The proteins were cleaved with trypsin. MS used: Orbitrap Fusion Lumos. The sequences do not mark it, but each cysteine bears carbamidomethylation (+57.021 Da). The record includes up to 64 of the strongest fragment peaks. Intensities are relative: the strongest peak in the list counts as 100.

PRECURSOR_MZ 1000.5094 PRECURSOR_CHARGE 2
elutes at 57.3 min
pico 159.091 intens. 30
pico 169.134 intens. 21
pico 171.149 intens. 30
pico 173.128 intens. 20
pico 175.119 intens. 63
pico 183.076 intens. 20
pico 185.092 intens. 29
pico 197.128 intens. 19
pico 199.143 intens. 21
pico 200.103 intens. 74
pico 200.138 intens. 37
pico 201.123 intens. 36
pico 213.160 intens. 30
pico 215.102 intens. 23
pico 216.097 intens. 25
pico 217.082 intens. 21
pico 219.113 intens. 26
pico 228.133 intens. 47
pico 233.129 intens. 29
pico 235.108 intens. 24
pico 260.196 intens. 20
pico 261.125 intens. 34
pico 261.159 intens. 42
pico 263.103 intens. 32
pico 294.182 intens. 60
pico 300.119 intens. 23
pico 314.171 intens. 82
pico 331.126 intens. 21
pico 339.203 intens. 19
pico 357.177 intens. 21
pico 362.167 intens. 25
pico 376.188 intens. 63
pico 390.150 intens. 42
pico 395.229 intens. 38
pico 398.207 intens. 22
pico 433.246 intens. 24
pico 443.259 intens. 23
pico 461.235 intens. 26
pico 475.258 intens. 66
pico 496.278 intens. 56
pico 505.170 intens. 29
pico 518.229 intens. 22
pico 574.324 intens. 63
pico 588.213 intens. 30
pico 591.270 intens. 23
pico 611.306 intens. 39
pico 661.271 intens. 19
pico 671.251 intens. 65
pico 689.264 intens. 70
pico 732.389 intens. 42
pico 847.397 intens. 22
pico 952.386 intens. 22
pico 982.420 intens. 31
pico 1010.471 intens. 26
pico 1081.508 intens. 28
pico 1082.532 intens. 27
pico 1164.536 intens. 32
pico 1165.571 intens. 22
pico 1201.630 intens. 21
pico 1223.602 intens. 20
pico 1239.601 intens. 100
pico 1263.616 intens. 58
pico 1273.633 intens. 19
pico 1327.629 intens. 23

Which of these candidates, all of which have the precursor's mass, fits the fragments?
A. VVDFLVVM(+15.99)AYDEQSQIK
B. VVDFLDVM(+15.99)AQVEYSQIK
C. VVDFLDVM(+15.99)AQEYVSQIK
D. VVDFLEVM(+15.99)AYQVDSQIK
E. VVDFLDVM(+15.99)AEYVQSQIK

A; VVDFLVVM(+15.99)AYDEQSQIK.

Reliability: secure
Fragment ions: a2 171.149, b2 199.143, y2 260.196, b3 314.171, a4 433.246, b4 461.235, b5 574.324, y6 732.389, y8 1010.471, y9 1081.508, y11-CH4SO 1263.616, y11 1327.629